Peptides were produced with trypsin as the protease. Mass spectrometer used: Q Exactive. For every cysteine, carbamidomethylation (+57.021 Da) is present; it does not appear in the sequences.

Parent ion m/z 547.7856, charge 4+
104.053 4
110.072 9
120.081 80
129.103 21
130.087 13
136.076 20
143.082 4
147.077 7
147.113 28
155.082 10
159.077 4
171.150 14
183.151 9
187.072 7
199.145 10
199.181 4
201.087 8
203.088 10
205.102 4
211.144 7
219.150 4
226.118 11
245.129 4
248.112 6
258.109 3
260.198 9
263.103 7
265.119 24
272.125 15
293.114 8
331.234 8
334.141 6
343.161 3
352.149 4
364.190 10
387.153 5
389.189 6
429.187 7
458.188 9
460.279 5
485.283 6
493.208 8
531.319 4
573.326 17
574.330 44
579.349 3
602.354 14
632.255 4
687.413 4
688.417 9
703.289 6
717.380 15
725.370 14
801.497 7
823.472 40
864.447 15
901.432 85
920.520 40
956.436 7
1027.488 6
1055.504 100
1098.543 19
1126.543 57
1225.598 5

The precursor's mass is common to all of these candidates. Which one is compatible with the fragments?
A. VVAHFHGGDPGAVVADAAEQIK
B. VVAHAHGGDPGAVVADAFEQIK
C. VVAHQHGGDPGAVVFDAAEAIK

Answer C: VVAHQHGGDPGAVVFDAAEAIK. Matched b and y ions per candidate: 3 for A, 3 for B and 12 for C.

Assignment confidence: firm
Peaks accounted for:
* 147.113 = y(1)
* 260.198 = y(2)
* 331.234 = y(3)
* 460.279 = y(4)
* 531.319 = y(5)
* 602.354 = y(6)
* 717.380 = y(7)
* 864.447 = y(8)
* 199.145 = b(2)
* 901.432 = b(9)
* 1055.504 = b(11)
* 1126.543 = b(12)
* 129.103 = y(1)-18
* 130.087 = y(1)-17
* 171.150 = a(2)
* 1098.543 = a(12)
* 143.082 = internal AA
* 155.082 = internal PG
* 159.077 = internal DA-28
* 187.072 = internal DA
* 201.087 = internal AE
* 226.118 = internal PGA
* 258.109 = internal DAA
* 263.103 = internal FD
* 272.125 = internal AAE
* 334.141 = internal FDA
* 343.161 = internal AAEA
* 387.153 = internal DAAE
* 110.072 = imm(H)
* 120.081 = imm(F)